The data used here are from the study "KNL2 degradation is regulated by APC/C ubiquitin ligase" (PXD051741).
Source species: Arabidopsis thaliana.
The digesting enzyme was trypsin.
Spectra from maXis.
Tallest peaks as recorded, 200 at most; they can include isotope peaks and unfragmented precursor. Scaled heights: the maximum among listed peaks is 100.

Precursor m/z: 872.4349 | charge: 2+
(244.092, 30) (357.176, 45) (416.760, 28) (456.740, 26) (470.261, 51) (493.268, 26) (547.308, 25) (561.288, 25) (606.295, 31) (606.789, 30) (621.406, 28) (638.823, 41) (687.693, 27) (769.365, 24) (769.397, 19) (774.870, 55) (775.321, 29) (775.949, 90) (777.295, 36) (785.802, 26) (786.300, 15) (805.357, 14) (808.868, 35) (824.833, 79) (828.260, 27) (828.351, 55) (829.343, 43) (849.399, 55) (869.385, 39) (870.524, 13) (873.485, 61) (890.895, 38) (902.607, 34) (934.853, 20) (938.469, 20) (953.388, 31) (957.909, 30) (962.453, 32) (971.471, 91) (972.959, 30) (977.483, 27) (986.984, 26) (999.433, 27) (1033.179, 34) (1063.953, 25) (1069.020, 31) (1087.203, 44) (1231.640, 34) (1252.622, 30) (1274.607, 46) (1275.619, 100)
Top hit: DQLLPSSVVGDGGASWR
Certainty: 90%
Not ruled out: none in contention
Matched intensity: 10% | Backbone bonds with an ion: 4 of 16 | Residues the ladder does not order: D1-Q2, P5-V9, G10-R17
Fragment matches: 244.092 b2, 357.176 b3, 470.261 b4, 805.357 y8, 1274.607 y13